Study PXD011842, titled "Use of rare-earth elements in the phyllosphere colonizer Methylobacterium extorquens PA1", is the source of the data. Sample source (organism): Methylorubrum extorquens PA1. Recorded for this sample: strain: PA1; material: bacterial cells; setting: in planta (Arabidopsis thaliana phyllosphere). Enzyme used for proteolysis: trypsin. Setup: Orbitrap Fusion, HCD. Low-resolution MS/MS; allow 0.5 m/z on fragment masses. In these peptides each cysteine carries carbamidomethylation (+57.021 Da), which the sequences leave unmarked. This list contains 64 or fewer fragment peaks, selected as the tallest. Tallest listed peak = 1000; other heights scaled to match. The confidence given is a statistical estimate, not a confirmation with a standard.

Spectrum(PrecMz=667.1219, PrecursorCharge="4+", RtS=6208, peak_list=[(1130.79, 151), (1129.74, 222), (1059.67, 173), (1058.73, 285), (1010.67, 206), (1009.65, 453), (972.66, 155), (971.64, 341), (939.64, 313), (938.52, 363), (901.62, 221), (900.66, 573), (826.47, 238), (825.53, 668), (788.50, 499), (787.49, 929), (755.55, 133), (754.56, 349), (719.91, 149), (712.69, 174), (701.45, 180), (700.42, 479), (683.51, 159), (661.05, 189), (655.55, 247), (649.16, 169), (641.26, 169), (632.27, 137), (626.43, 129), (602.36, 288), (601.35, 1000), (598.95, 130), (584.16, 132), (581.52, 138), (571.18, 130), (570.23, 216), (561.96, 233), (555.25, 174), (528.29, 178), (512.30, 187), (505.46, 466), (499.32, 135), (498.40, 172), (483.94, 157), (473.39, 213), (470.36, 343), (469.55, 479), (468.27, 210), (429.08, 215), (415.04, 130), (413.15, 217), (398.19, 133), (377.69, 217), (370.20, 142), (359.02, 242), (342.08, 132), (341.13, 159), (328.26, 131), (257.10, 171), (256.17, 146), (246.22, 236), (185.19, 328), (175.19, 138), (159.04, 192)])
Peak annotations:
175.19 → y1+
185.19 → b2+
246.22 → y2+
256.17 → b3+
473.39 → y4+
498.40 → b5+
505.46 → b12++
555.25 → b6+
601.35 → y5+
602.36 → y5+ isotope
641.26 → b15++
683.51 → b8+
700.42 → y6+
701.45 → y6+ isotope
754.56 → b9+
755.55 → b9+ isotope
787.49 → y7+
788.50 → y7+ isotope
825.53 → b10+
826.47 → b10+ isotope
900.66 → y8+
901.62 → y8+ isotope
938.52 → b11+
971.64 → y9+
972.66 → y9+ isotope
1009.65 → b12+
1010.67 → b12+ isotope
1058.73 → y10+
1059.67 → y10+ isotope
1129.74 → y11+
1130.79 → y11+ isotope
Hits:
* LAALEGGAAALALASGQAASALSVQNLAR (99%)
Modifications: none; Chemical formula: C114H197N35O38; Calculated monoisotopic mass: 2664.4559 Da; Precursor mass error: +1.0 ppm; Matched intensity: 62%; Bonds covered: 20 of 28